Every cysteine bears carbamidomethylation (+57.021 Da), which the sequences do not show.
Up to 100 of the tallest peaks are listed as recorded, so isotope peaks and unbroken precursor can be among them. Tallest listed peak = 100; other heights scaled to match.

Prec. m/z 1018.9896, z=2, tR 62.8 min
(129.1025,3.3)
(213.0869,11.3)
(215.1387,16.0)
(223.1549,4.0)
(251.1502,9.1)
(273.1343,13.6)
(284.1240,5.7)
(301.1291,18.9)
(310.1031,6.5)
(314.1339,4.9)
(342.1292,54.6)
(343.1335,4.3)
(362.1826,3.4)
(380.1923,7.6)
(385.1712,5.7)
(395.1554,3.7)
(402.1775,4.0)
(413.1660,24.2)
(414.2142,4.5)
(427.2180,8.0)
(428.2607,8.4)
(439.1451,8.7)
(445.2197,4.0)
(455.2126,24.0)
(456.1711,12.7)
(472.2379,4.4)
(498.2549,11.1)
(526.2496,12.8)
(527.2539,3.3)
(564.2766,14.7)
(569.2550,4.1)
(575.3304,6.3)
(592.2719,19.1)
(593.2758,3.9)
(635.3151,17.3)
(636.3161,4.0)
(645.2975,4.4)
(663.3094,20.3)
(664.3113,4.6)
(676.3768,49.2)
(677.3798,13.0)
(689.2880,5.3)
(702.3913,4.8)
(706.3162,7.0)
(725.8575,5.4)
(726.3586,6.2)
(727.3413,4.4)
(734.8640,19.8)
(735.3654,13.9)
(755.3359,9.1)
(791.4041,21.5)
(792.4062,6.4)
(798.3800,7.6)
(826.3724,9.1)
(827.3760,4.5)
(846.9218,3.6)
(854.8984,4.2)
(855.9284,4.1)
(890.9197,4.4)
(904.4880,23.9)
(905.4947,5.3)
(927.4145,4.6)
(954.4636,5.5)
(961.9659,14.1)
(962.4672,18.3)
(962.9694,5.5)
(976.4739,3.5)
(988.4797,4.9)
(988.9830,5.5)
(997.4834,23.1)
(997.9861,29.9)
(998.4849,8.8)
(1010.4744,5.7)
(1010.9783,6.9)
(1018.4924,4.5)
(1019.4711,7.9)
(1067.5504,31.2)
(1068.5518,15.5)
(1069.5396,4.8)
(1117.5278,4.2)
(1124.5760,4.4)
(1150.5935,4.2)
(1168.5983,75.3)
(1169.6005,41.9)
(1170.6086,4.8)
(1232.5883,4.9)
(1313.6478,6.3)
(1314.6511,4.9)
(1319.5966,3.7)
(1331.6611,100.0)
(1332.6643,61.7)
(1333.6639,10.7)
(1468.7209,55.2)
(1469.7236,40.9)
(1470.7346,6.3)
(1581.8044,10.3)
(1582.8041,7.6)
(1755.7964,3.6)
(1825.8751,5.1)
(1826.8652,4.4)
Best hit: (carb)-APDELHYTYLDTFGRPV
Assignment confidence: secure
Other contenders: none found
Modifications: carbamylation on the N-terminus
Formula: C93H133N23O29
Calculated mass: 2035.9640 Da
Intensity explained: 74%
Cleavages seen: 14 of 16
Protein: Dolichyl-diphosphooligosaccharide--protein glycosyltransferase subunit 1 (RPN1, P04843)
Protein's organism: Homo sapiens
Observed mass: 2035.965 Da
Order not fixed by the main ion series: G14-R15, P16-V17
Peak labels: y2 at 215.1387 | y4 at 428.2607 | y5 at 575.3304 | y6 at 676.3768 | y7 at 791.4041 | y8 at 904.4880 | y9 at 1067.5504 | y10 at 1168.5983 | y11 at 1331.6611 | y12 at 1468.7209 | y12^2 at 734.8640 | y13 at 1581.8044 | y14^2 at 855.9284 | y15 at 1825.8751 | y16^2 at 961.9659 | b4 at 456.1711 | b5 at 569.2550 | b6 at 706.3162 | y10-H2O at 1150.5935 | y11-H2O at 1313.6478 | y12-H2O^2 at 725.8575 | y14-H2O^2 at 846.9218 | prec-NH3^2 at 1010.4744 | int(PD) at 213.0869 | int(LH-CO) at 223.1549 | int(LH) at 251.1502 | int(HY-CO) at 273.1343 | int(HY) at 301.1291 | int(PDE) at 342.1292 | int(ELH-H2O) at 362.1826 | int(ELH) at 380.1923 | int(HYT) at 402.1775 | int(LHY) at 414.2142 | int(PDEL) at 455.2126 | int(PDELH) at 592.2719 | int(PDELHY) at 755.3359 | int(PDE) M+1 at 343.1335 | int(PDELH) M+1 at 593.2758 | y6 M+1 at 677.3798 | y12-H2O^2 M+1 at 726.3586 | y12^2 M+1 at 735.3654 | y7 M+1 at 792.4062 | y8 M+1 at 905.4947 | y16^2 M+1 at 962.4672 | y16^2 M+2 at 962.9694 | prec-NH3^2 M+1 at 1010.9783 | y9 M+1 at 1068.5518 | y10 M+1 at 1169.6005 | y10 M+2 at 1170.6086 | y11-H2O M+1 at 1314.6511 | y11 M+1 at 1332.6643 | y11 M+2 at 1333.6639 | y12 M+1 at 1469.7236 | y12 M+2 at 1470.7346 | y13 M+1 at 1582.8041 | y15 M+1 at 1826.8652

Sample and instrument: Sample from Homo sapiens. Experimental condition: clinical group: histologically normal; time: adult; material: monocytes; extract: basic reversed-phase peptide fractionation; method: basic reversed-phase fractionation, LTQ Orbitrap Elite; fraction: 14. Dissociation method: HCD.